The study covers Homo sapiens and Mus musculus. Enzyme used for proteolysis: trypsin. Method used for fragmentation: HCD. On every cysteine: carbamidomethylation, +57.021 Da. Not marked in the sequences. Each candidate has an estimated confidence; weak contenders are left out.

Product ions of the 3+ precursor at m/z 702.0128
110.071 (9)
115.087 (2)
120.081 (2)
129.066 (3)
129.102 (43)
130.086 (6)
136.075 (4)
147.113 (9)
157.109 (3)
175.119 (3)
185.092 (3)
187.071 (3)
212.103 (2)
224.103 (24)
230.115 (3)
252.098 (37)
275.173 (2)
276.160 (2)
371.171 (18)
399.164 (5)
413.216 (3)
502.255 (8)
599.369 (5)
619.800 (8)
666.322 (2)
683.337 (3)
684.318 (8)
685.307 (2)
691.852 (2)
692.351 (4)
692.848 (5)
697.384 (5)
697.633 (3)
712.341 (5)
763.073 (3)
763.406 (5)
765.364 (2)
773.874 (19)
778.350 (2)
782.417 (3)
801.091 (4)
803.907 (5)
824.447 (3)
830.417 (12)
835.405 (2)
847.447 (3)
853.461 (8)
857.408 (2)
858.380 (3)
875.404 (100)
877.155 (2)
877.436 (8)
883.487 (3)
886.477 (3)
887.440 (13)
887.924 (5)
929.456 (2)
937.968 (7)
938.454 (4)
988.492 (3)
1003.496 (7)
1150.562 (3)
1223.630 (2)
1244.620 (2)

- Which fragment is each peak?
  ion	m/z
y1 +K	147.113
y2 +E	276.160
y3 +H	413.216
y6 +RNV	782.417
y10	1223.630
y12 2+ +CY	773.874
y13 2+ +I	830.417
y14 2+ +N	887.440
y15 2+ +T	937.968
y16 2+ +T	988.492
b2 +GA	129.066
b3 +T	230.115
y1-H2O	129.102
y1-NH3	130.086
y12-NH3 2+	765.364
y15-NH3 2+	929.456
b3-H2O	212.103
Imm-H	110.071
Imm-Y	136.075

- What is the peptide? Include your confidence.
  - GATTNICYNVLDRNVHEK (firm)

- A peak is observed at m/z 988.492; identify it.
  The identity of the m/z 988.492 peak is y16 2+: the last 16 residues (TTNICYNVLDRNVHEK), charge 2+.

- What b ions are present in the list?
  b2 and b3.

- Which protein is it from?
  Acetyl-coenzyme A synthetase, cytoplasmic (ACSS2, Q9NR19, Homo sapiens), residues 98 to 115; the same sequence is also encoded elsewhere (other genes: 3).

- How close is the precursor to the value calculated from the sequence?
  -0.1 ppm, based on a calculated m/z of 702.0129.